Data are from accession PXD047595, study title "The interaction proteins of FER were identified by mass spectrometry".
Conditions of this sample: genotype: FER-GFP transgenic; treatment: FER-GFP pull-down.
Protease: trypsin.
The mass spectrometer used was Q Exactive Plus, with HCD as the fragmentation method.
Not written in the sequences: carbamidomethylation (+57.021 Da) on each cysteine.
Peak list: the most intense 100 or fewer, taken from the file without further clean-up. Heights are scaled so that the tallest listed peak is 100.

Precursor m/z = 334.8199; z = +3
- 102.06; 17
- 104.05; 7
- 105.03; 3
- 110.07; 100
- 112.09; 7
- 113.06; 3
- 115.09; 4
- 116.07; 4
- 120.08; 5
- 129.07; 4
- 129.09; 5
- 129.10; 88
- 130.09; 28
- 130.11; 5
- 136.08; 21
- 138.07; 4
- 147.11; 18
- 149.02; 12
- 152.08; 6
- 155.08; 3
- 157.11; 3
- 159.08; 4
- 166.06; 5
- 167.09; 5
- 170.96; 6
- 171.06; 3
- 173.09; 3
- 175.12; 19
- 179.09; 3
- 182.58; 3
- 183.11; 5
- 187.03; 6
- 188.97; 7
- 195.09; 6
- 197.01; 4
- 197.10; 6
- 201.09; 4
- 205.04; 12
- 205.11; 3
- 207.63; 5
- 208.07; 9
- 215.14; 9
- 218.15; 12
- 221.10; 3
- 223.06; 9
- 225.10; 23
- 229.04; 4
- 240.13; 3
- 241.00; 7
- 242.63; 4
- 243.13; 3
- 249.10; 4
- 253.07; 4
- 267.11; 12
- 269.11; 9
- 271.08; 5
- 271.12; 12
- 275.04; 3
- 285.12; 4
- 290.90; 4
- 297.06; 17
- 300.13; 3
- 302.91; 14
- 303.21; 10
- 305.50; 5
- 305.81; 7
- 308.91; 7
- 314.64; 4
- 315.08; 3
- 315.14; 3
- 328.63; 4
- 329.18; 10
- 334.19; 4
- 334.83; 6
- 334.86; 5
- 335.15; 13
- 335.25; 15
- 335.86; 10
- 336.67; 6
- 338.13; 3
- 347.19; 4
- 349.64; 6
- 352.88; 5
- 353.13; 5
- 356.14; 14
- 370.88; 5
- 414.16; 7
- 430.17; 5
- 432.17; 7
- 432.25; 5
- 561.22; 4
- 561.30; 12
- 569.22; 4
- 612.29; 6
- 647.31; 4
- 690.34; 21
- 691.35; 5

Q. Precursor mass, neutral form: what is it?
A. 1001.438 Da [(m/z − 1.00728) × 3].

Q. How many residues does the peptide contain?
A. A total of 8 residues.

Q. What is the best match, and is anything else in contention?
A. SHMYHEAK [high]

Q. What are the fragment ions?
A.
147.11  y1 +K
218.15  y2 +A
347.19  y3 +E
242.63  y4 2+ +H
647.31  y5 +Y
305.81  y7 3+ +HM
225.10  b2 +SH
356.14  b3 +M
328.63  b5 2+ +YH
129.10  y1-H2O
130.09  y1-NH3
329.18  y3-H2O
197.10  a2
430.17  YHE internal
432.17  HMY internal
561.22  MYHE internal
102.06  Imm-E
104.05  Imm-M
110.07  Imm-H
136.08  Imm-Y
130.11  y1-H2O 13C